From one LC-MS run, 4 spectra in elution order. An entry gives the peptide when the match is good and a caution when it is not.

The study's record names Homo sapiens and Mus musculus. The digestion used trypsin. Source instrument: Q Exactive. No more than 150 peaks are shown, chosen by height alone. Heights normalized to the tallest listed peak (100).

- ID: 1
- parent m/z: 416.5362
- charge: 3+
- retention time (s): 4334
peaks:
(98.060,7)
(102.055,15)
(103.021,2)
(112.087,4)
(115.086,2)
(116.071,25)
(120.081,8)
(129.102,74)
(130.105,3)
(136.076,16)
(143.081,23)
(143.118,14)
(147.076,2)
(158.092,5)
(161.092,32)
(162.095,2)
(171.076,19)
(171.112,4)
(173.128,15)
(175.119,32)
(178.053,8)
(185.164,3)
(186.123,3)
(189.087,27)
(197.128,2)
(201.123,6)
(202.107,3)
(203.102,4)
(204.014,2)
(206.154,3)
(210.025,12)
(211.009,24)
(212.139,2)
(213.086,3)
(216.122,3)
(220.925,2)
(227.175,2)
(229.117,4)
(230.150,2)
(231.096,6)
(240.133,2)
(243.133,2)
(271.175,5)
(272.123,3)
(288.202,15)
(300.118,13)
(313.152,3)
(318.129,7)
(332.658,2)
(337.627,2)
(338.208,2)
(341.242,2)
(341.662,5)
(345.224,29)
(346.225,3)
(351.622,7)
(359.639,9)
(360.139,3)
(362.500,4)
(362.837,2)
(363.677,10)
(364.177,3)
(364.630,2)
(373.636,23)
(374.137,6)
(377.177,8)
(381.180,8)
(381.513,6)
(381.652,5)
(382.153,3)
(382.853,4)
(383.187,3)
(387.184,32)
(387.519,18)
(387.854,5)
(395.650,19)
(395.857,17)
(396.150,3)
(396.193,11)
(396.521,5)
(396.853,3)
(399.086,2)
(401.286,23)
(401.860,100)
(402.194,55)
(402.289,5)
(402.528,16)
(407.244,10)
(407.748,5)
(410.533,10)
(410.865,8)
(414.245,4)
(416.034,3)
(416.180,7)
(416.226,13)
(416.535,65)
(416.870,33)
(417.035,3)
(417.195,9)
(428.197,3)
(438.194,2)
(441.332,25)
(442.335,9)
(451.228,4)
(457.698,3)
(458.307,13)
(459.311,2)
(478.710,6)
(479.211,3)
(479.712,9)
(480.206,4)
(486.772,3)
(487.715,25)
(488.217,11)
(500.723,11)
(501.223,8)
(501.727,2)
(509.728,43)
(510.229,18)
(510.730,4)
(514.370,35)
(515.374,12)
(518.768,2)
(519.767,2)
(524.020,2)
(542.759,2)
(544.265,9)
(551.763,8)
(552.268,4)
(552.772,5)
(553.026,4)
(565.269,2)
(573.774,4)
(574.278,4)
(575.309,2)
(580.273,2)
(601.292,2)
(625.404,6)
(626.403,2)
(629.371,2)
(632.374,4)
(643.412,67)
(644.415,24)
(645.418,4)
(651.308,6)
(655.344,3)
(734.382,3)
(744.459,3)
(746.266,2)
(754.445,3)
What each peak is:
m/z 102.055: immonium E
m/z 112.087: immonium R-NH3
m/z 136.076: immonium Y
m/z 158.092: y(1)-NH3
m/z 175.119: y(1)
m/z 212.139: b(2)-H2O
m/z 230.150: b(2)
m/z 271.175: y(2)-NH3
m/z 288.202: y(2)
m/z 313.152: y(5)(2+)
m/z 345.224: y(3)
m/z 346.225: y(3) 13C
m/z 363.677: y(6)(2+)
m/z 364.177: y(6)(2+) 13C
m/z 382.853: y(9)(3+)
m/z 383.187: y(9)(3+) 13C
m/z 395.650: b(6)(2+)
m/z 396.150: b(6)(2+) 13C
m/z 410.533: precursor-H2O(3+)
m/z 410.865: precursor-H2O(3+) 13C
m/z 416.535: precursor(3+)
m/z 416.870: precursor(3+) 13C
m/z 428.197: y(7)(2+)
m/z 458.307: y(4)
m/z 459.311: y(4) 13C
m/z 500.723: y(8)-H2O(2+)
m/z 501.223: y(8)-H2O(2+) 13C
m/z 501.727: y(8)-H2O(2+) 13C2
m/z 509.728: y(8)(2+)
m/z 510.229: y(8)(2+) 13C
m/z 510.730: y(8)(2+) 13C2
m/z 573.774: y(9)(2+)
m/z 574.278: y(9)(2+) 13C
Interpretation: TKYETELGLR plus a calcium ion in place of two protons (+37.947 Da), site not determined - 90%
Taxon: Mus musculus

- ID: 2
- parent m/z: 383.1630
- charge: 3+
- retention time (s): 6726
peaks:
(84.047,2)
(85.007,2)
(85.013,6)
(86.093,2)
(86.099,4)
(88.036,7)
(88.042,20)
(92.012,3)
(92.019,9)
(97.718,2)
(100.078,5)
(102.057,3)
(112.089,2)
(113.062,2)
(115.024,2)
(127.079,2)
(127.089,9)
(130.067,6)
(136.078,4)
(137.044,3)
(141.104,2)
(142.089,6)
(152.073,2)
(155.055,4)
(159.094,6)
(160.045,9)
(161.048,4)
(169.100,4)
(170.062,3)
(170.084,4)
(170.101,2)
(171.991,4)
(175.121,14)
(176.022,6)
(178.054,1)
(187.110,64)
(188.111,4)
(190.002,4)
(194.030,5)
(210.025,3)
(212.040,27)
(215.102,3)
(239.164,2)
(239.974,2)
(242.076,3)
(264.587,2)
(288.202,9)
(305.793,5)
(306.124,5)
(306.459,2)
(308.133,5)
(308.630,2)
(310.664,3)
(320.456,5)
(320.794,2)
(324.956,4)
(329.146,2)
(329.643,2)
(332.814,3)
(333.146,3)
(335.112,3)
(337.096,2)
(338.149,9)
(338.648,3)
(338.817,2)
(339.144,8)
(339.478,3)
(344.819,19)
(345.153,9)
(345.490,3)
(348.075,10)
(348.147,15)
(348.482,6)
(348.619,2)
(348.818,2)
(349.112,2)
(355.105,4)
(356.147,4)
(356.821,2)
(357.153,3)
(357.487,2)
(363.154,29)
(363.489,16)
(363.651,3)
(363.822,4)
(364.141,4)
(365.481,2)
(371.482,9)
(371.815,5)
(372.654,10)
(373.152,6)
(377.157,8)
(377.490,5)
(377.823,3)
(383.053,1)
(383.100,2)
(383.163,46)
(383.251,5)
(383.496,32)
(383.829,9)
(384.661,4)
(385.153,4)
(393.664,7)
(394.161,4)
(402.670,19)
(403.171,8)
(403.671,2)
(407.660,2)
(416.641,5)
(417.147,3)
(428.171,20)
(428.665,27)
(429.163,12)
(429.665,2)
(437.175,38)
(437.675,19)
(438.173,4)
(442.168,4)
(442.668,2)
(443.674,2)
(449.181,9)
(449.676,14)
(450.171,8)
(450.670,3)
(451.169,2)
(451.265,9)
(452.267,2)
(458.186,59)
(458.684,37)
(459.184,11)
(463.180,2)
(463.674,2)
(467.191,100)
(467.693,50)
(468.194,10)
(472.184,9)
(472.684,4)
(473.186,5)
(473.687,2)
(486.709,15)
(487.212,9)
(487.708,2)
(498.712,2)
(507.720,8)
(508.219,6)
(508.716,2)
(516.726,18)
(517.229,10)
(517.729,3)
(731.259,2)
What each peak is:
m/z 215.102: b(2)
m/z 288.202: y(2)
m/z 310.664: y(4)-NH3(2+)
m/z 344.819: y(7)(3+)
m/z 345.153: y(7)(3+) 13C
m/z 345.490: y(7)(3+) 13C2
m/z 377.157: precursor-H2O(3+)
m/z 377.490: precursor-H2O(3+) 13C
m/z 377.823: precursor-H2O(3+) 13C2
m/z 383.163: precursor(3+)
m/z 383.496: precursor(3+) 13C
m/z 383.829: precursor(3+) 13C2
m/z 393.664: y(5)-H2O(2+)
m/z 394.161: y(5)-NH3(2+)
m/z 402.670: y(5)(2+)
m/z 403.171: y(5)(2+) 13C
m/z 403.671: y(5)(2+) 13C2
m/z 451.265: y(3)
m/z 452.267: y(3) 13C
m/z 458.186: y(6)-H2O(2+)
m/z 458.684: y(6)-H2O(2+) 13C
m/z 459.184: y(6)-H2O(2+) 13C2
m/z 467.191: y(6)(2+)
m/z 467.693: y(6)(2+) 13C
m/z 468.194: y(6)(2+) 13C2
m/z 507.720: y(7)-H2O(2+)
m/z 508.219: y(7)-H2O(2+) 13C
m/z 508.716: y(7)-H2O(2+) 13C2
m/z 516.726: y(7)(2+)
m/z 517.229: y(7)(2+) 13C
m/z 517.729: y(7)(2+) 13C2
Interpretation: DVEEWYIR + a calcium ion in place of two protons (+37.947 Da) (site open) - 90%

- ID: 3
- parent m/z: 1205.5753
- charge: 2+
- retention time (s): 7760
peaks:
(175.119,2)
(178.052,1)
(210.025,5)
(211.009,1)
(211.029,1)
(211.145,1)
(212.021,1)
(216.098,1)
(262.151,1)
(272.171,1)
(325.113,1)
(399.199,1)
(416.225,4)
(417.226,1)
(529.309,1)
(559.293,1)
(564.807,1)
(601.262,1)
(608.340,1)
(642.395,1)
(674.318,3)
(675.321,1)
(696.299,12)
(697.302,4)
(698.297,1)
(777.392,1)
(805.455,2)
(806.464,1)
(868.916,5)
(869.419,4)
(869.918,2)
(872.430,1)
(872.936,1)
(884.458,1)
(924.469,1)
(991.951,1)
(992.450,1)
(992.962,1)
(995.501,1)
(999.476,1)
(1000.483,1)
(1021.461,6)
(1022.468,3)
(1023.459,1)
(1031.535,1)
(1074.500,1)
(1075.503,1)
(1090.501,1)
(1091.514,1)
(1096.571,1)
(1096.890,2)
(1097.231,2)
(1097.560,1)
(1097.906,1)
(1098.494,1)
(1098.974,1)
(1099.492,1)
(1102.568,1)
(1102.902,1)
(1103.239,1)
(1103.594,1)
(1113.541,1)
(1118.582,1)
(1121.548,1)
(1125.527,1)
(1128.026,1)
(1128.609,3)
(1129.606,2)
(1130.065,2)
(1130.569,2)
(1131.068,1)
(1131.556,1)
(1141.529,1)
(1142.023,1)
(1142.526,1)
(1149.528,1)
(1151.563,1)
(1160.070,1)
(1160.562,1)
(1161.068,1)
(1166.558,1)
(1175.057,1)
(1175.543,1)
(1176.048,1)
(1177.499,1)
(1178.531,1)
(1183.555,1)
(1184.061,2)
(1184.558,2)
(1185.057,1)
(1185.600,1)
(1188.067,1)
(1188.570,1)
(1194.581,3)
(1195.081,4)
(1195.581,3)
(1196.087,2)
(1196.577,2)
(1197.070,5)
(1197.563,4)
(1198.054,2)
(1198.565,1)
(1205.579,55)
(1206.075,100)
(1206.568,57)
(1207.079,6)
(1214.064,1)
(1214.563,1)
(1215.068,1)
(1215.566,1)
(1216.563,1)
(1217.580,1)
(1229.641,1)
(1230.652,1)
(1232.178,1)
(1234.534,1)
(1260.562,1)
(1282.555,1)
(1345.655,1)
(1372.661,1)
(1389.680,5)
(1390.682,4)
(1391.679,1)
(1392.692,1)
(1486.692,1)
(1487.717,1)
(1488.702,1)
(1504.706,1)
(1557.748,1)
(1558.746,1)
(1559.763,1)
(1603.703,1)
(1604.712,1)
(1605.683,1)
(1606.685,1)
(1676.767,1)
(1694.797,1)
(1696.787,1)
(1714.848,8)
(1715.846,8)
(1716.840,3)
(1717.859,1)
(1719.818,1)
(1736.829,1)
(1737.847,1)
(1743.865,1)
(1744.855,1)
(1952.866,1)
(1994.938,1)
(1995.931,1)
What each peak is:
m/z 175.119: y(1)
m/z 211.145: internal PI
m/z 262.151: y(2)
m/z 399.199: y(4)-NH3
m/z 416.225: y(4)
m/z 417.226: y(4) 13C
m/z 529.309: y(5)
m/z 559.293: b(5)
m/z 564.807: y(10)(2+)
m/z 642.395: y(6)
m/z 696.299: b(6)
m/z 697.302: b(6) 13C
m/z 805.455: y(7)
m/z 806.464: y(7) 13C
m/z 991.951: y(17)(2+)
m/z 992.450: y(17)(2+) 13C
m/z 1021.461: b(9)
m/z 1022.468: b(9) 13C
m/z 1128.609: y(10)
m/z 1129.606: y(10) 13C
m/z 1141.529: y(20)(2+)
m/z 1142.023: y(20)(2+) 13C
m/z 1142.526: y(20)(2+) 13C2
m/z 1197.070: precursor-NH3(2+)
m/z 1197.563: precursor-NH3(2+) 13C
m/z 1198.054: precursor-NH3(2+) 13C2
m/z 1198.565: precursor-NH3(2+) 13C3
m/z 1205.579: precursor(2+)
m/z 1206.075: precursor(2+) 13C
m/z 1206.568: precursor(2+) 13C2
m/z 1207.079: precursor(2+) 13C3
m/z 1229.641: y(11)
m/z 1230.652: y(11) 13C
m/z 1282.555: b(11)
m/z 1372.661: y(12)-NH3
m/z 1389.680: y(12)
m/z 1390.682: y(12) 13C
m/z 1391.679: y(12) 13C2
m/z 1392.692: y(12) 13C3
m/z 1486.692: y(13)-H2O
m/z 1504.706: y(13)
m/z 1605.683: b(14)
m/z 1606.685: b(14) 13C
m/z 1714.848: y(15)
m/z 1715.846: y(15) 13C
m/z 1716.840: y(15) 13C2
m/z 1994.938: b(17)
m/z 1995.931: b(17) 13C
Interpretation: KGLEMDPIDC(+57.02)TPPEYILPGSR with a sodium ion in place of a proton (+21.982 Da) (unlocalised) - 90%

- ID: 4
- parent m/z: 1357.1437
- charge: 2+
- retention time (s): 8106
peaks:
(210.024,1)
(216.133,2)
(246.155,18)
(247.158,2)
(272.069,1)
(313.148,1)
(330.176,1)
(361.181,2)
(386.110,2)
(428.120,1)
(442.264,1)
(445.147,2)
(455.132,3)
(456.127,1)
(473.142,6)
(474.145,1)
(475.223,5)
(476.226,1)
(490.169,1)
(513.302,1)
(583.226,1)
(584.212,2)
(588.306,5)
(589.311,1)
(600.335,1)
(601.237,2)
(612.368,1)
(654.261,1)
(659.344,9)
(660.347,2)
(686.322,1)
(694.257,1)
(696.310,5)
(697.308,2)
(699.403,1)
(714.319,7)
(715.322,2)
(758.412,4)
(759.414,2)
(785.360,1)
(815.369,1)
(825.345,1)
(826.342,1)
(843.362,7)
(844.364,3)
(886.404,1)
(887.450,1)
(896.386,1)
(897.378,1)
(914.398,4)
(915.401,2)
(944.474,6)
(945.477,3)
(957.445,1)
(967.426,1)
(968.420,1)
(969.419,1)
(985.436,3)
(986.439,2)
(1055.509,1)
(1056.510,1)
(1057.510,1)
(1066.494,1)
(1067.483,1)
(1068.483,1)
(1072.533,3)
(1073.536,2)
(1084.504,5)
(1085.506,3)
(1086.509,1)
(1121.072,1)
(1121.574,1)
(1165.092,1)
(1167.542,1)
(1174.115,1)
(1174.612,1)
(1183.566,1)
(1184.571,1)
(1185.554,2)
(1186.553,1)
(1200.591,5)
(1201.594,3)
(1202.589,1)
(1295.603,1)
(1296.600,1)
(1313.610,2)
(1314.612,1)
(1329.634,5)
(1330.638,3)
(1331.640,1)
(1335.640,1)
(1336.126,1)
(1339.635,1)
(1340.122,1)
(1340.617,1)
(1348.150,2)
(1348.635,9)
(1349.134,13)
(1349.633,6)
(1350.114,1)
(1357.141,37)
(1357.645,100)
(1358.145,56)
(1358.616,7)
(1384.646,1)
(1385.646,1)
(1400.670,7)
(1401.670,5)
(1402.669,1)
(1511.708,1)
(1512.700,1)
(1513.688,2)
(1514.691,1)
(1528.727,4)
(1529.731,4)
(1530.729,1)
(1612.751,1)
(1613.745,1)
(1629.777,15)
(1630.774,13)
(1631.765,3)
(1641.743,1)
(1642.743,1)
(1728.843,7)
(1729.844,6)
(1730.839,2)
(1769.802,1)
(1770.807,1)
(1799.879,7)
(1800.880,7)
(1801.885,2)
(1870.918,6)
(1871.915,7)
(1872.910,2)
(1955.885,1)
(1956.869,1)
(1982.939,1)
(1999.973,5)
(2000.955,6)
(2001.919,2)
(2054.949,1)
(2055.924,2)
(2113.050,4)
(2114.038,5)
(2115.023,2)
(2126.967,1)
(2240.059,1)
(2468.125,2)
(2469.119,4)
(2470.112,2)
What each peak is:
m/z 216.133: internal SK
m/z 246.155: y(2)
m/z 247.158: y(2) 13C
m/z 272.069: b(2)
m/z 330.176: internal NSK
m/z 361.181: y(3)
m/z 386.110: b(3)
m/z 442.264: internal KLEA
m/z 445.147: a(4)
m/z 455.132: b(4)-H2O
m/z 473.142: b(4)
m/z 474.145: b(4) 13C
m/z 475.223: y(4)
m/z 476.226: y(4) 13C
m/z 583.226: b(5)-H2O
m/z 584.212: b(5)-NH3
m/z 588.306: y(5)
m/z 589.311: y(5) 13C
m/z 601.237: b(5)
m/z 659.344: y(6)
m/z 660.347: y(6) 13C
m/z 686.322: a(6)
m/z 696.310: b(6)-H2O
m/z 697.308: b(6)-H2O 13C
m/z 714.319: b(6)
m/z 715.322: b(6) 13C
m/z 758.412: y(7)
m/z 759.414: y(7) 13C
m/z 815.369: a(7)
m/z 825.345: b(7)-H2O
m/z 826.342: b(7)-H2O 13C
m/z 843.362: b(7)
m/z 844.364: b(7) 13C
m/z 886.404: a(8)
m/z 887.450: y(8)
m/z 896.386: b(8)-H2O
m/z 897.378: b(8)-NH3
m/z 914.398: b(8)
m/z 915.401: b(8) 13C
m/z 944.474: y(9)
m/z 945.477: y(9) 13C
m/z 957.445: a(9)
m/z 967.426: b(9)-H2O
m/z 985.436: b(9)
m/z 986.439: b(9) 13C
m/z 1055.509: y(10)-NH3
m/z 1056.510: a(10)
m/z 1057.510: a(10) 13C
m/z 1066.494: b(10)-H2O
m/z 1067.483: b(10)-NH3
m/z 1068.483: b(10)-NH3 13C
m/z 1072.533: y(10)
m/z 1073.536: y(10) 13C
m/z 1084.504: b(10)
m/z 1085.506: b(10) 13C
m/z 1086.509: b(10) 13C2
m/z 1121.072: y(21)(2+)
m/z 1121.574: y(21)(2+) 13C
m/z 1167.542: b(11)-H2O
m/z 1183.566: y(11)-NH3
m/z 1184.571: y(11)-NH3 13C
m/z 1185.554: b(11)
m/z 1186.553: b(11) 13C
m/z 1200.591: y(11)
m/z 1201.594: y(11) 13C
m/z 1202.589: y(11) 13C2
m/z 1295.603: b(12)-H2O
m/z 1296.600: b(12)-H2O 13C
m/z 1313.610: b(12)
m/z 1314.612: b(12) 13C
m/z 1329.634: y(12)
m/z 1330.638: y(12) 13C
m/z 1331.640: y(12) 13C2
m/z 1348.635: precursor-NH3(2+)
m/z 1349.134: precursor-NH3(2+) 13C
m/z 1349.633: precursor-NH3(2+) 13C2
m/z 1357.141: precursor(2+)
m/z 1357.645: precursor(2+) 13C
m/z 1358.145: precursor(2+) 13C2
m/z 1384.646: b(13)
m/z 1385.646: b(13) 13C
m/z 1400.670: y(13)
m/z 1401.670: y(13) 13C
m/z 1402.669: y(13) 13C2
m/z 1511.708: y(14)-NH3
m/z 1512.700: y(14)-NH3 13C
m/z 1513.688: b(14)
m/z 1514.691: b(14) 13C
m/z 1528.727: y(14)
m/z 1529.731: y(14) 13C
m/z 1530.729: y(14) 13C2
m/z 1612.751: y(15)-NH3
m/z 1613.745: a(15)
m/z 1629.777: y(15)
m/z 1630.774: y(15) 13C
m/z 1631.765: y(15) 13C2
m/z 1641.743: b(15)
m/z 1642.743: b(15) 13C
m/z 1728.843: y(16)
m/z 1729.844: y(16) 13C
m/z 1730.839: y(16) 13C2
m/z 1769.802: b(16)
m/z 1770.807: b(16) 13C
m/z 1799.879: y(17)
m/z 1800.880: y(17) 13C
m/z 1801.885: y(17) 13C2
m/z 1870.918: y(18)
m/z 1871.915: y(18) 13C
m/z 1872.910: y(18) 13C2
m/z 1982.939: y(19)-NH3
m/z 1999.973: y(19)
m/z 2054.949: b(19)
m/z 2113.050: y(20)
m/z 2114.038: y(20) 13C
m/z 2468.125: b(23)
m/z 2469.119: b(23) 13C
m/z 2470.112: b(23) 13C2
Interpretation: C(+57.02)Q(-17.03)NSKLEAAVTQAEQQGEVALNDAR - 40%; alternatively C(+57.02)QN(-17.03)SKLEAAVTQAEQQGEVALNDAR - 30%
Positional isomers that this scan does not fully resolve.